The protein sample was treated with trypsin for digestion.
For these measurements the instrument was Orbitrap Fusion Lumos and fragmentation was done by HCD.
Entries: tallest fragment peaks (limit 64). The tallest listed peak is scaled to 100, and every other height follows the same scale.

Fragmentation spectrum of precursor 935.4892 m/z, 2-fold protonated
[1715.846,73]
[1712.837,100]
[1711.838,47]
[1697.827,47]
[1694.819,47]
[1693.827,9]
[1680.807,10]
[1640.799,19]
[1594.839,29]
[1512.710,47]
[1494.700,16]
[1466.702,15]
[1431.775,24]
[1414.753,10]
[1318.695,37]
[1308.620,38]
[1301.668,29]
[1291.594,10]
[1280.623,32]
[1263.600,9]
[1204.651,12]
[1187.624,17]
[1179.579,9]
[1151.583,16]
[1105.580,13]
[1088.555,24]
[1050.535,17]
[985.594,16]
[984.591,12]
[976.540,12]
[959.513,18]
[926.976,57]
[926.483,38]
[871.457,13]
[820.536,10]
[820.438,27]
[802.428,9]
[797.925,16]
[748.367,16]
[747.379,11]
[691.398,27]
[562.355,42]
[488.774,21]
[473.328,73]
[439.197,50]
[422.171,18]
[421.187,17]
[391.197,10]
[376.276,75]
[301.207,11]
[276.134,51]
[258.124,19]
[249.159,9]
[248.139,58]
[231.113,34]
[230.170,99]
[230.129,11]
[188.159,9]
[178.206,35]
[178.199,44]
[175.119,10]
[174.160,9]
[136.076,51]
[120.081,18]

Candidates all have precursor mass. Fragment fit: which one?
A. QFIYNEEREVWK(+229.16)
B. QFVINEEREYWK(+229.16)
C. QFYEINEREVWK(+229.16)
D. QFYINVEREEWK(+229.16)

Answer: D
Match counts for b and y ions: 10 for A, 8 for B, 10 for C and 18 for D.

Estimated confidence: confident
Fragment ions: 120.081 imm. F, 136.076 imm. Y, 230.170 tag ion, 248.139 a2, 258.124 b2-18, 276.134 b2, 376.276 y1, 391.197 int. YIN, 421.187 b3-18, 422.171 b3-17, 439.197 b3, 562.355 y2, 691.398 y3, 747.379 b6-18, 748.367 b6-17, 797.925 y10^2+, 802.428 y4-18, 820.438 y4, 871.457 y11^2+, 926.483 parent-18^2+, 926.976 parent-17^2+, 959.513 y5-17, 976.540 y5, 1050.535 b8, 1088.555 y6-17, 1105.580 y6, 1151.583 a9, 1179.579 b9, 1187.624 y7-17, 1204.651 y7, 1280.623 a10, 1291.594 b10-17, 1301.668 y8-17, 1308.620 b10, 1318.695 y8, 1414.753 y9-17, 1431.775 y9, 1466.702 a11, 1494.700 b11, 1594.839 y10